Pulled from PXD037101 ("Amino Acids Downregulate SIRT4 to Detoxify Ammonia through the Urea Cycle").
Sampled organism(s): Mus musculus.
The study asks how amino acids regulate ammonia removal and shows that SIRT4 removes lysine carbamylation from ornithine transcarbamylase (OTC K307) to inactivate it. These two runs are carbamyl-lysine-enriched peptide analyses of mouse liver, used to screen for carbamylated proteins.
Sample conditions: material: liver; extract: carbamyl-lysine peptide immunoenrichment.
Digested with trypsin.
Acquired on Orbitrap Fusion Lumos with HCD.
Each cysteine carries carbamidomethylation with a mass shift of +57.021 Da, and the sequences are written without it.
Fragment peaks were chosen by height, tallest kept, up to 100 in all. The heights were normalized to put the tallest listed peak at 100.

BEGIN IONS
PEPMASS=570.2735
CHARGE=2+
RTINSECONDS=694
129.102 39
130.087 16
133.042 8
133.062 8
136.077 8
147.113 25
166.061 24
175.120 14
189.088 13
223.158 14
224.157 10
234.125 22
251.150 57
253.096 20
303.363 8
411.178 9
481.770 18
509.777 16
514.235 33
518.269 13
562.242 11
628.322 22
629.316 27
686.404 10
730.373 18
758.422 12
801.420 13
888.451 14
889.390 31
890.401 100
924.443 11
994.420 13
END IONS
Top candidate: LHCTPGNGQR [0.90]
Modified residues: only the fixed ones; Elemental formula: C45H74N18O15S; Mass error: +2.0 ppm; Matched intensity: 29%; Bonds covered: 4 of 9; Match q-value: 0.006; Protein match: 2',5'-phosphodiesterase 12 (Pde12, Q3TIU4); Location: 247-256; Species: Mus musculus
Ions assigned:
251.15 b2
514.24 y5-NH3
889.39 y8
628.32 y6
223.16 a2
175.12 y1
411.18 b3
133.04 imm. C(cam)